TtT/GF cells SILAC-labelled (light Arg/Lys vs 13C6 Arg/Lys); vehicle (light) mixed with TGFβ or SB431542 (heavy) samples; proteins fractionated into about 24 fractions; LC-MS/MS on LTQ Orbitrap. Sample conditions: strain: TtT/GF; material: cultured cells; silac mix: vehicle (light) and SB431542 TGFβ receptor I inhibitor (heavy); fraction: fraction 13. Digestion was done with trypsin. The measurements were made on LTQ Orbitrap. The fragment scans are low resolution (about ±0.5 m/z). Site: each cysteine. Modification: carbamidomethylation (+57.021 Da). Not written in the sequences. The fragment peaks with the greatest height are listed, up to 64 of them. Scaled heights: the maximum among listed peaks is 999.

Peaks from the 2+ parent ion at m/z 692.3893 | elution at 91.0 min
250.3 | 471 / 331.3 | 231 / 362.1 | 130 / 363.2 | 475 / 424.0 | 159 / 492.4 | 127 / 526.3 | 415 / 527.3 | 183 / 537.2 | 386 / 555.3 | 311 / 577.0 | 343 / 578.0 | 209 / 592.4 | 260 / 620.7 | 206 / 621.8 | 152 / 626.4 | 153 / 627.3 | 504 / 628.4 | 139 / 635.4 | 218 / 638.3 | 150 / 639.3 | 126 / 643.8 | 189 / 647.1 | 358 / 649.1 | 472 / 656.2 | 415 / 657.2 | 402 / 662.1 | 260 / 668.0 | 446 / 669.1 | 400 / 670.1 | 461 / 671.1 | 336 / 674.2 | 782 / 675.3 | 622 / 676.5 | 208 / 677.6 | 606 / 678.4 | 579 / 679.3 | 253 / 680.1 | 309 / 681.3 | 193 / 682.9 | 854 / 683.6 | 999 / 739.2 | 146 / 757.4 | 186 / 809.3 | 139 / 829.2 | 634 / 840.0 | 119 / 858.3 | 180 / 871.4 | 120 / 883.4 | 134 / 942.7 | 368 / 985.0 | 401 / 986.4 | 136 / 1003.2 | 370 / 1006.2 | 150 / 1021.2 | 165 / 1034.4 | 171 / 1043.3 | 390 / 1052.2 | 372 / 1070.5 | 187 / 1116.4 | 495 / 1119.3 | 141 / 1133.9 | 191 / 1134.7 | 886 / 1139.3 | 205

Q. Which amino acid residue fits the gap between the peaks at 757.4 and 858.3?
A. The difference is 100.9, which corresponds to threonine (T), residue mass 101.0.

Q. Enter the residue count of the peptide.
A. 12 amino acid residues.

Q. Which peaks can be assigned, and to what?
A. 250.3 [y2 +PK(+6.02)]; 363.2 [y3 +L]; 526.3 [y4 +Y]; 627.3 [y5 +T]; 829.2 [y7 +MA]; 942.7 [y8 +L]; 1070.5 [y9 +Q]; 592.4 [y10++ +L]; 555.3 [b5]; 757.4 [b7 +MA]; 858.3 [b8 +T]; 1134.7 [b10 +YL]; 683.6 [parent-H2O++]; 628.4 [y5 13C]

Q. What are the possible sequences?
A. EALQLMATYLPK(+6.02), firm

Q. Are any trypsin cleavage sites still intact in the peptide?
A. None present.

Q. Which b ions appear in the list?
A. b5, b7, b8 and b10.

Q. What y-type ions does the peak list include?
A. y2, y3, y4, y5, y7, y8, y9 and y10.

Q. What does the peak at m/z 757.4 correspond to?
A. You are looking at b7 at m/z 757.4, which corresponds to the first 7 residues (EALQLMA), charge 1+.